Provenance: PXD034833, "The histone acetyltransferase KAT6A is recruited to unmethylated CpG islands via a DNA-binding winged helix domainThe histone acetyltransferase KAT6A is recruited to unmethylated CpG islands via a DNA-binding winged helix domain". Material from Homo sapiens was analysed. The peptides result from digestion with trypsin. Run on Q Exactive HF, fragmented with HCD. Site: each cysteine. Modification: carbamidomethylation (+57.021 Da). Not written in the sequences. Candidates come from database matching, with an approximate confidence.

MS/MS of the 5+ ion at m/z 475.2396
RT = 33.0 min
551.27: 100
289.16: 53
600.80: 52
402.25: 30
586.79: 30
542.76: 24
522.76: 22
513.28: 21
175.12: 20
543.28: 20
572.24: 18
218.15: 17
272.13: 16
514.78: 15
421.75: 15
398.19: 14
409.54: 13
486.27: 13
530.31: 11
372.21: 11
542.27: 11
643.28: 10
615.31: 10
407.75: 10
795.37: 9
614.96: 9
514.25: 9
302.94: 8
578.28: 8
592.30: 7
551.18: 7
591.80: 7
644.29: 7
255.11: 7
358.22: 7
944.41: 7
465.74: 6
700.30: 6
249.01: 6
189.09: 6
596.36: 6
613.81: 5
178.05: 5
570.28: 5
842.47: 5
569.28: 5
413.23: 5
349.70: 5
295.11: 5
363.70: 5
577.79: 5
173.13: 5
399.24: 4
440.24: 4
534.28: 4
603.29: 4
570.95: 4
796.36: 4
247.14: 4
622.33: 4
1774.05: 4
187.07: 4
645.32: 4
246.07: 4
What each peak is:
175.12 → y1+
187.07 → int EG
247.14 → int FV
272.13 → y2-NH3+
289.16 → y2+
363.70 → b6-NH3++
372.21 → b6++
402.25 → y3+
413.23 → b7-NH3++
421.75 → b7++
465.74 → y7++
486.27 → b8++
513.28 → y4-NH3+
514.25 → y8-NH3++
514.78 → b9++
522.76 → y8++
530.31 → y4+
534.28 → b10-H2O++
542.27 → y9-H2O++
542.76 → y9-NH3++
543.28 → b10++
551.27 → y9++
577.79 → y10-H2O++
578.28 → y10-NH3++
586.79 → y10++
591.80 → b11-H2O++
592.30 → b11-NH3++
596.36 → b5+
600.80 → b11++
614.96 → b17+++
644.29 → y11++
Candidates:
#1 KKTTHFVEGGDAGNREDQINR [99%]
PTMs: none | Calculated mass: 2371.1629 Da | Share of listed intensity explained: 70% | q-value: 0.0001 | Protein match: Large ribosomal subunit protein uL30 (RPL7, P18124) | Position in protein: 222-242 | Taxon: Homo sapiens | Neutral mass: 2371.162 Da